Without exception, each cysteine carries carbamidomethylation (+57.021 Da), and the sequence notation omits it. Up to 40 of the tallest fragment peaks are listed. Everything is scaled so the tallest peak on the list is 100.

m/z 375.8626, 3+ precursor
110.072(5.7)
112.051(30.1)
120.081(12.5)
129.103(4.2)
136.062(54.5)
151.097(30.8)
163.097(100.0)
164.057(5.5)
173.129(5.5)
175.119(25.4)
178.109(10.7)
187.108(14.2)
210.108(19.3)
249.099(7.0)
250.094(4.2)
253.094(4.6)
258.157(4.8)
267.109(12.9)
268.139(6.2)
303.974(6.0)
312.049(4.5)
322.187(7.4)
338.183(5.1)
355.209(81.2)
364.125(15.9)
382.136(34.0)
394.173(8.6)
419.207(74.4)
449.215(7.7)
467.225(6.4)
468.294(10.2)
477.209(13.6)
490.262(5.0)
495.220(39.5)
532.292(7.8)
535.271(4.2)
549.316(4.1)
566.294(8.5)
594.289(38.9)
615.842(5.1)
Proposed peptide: EHDLVLPM(+15.99)R
Est. probability: 99%
Next best: none
Modifications: oxidation on M8
Elemental formula: C48H80N14O15S
Calculated mass: 1124.5648 Da
Explained intensity: 56%
Observed mass: 1124.566 Da
Assigned peaks:
110.072(5.7) [Imm-H]
112.051(30.1) [?]
120.081(12.5) [?]
129.103(4.2) [?]
136.062(54.5) [?]
151.097(30.8) [?]
163.097(100.0) [?]
164.057(5.5) [?]
173.129(5.5) [?]
175.119(25.4) [y1]
178.109(10.7) [y3-CH4SO++]
187.108(14.2) [?]
210.108(19.3) [y3++]
249.099(7.0) [b2-H2O]
250.094(4.2) [?]
253.094(4.6) [internal HD]
258.157(4.8) [y2-CH4SO]
267.109(12.9) [b2]
268.139(6.2) [?]
303.974(6.0) [?]
312.049(4.5) [?]
322.187(7.4) [?]
338.183(5.1) [?]
355.209(81.2) [y3-CH4SO]
364.125(15.9) [b3-H2O]
382.136(34.0) [b3]
394.173(8.6) [?]
419.207(74.4) [y3]
449.215(7.7) [?]
467.225(6.4) [b8-H2O++]
468.294(10.2) [y4-CH4SO]
477.209(13.6) [b4-H2O]
490.262(5.0) [?]
495.220(39.5) [b4]
532.292(7.8) [y4]
535.271(4.2) [?]
549.316(4.1) [?]
566.294(8.5) [a5]
594.289(38.9) [b5]
615.842(5.1) [?]

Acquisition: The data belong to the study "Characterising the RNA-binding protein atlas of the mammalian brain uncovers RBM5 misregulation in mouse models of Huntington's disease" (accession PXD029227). Sample: Mus musculus. The sample: material: brain hemisphere dissociated cells; genotype: wild type (R6/2 littermate); treatment: UV cross-linked (254 nm); extract: oligo(dT) pull-down of RNA-bound peptides; method: Q Exactive HF, C18 nanoLC, DDA. The protease here was trypsin. For these spectra the fragmentation method was HCD.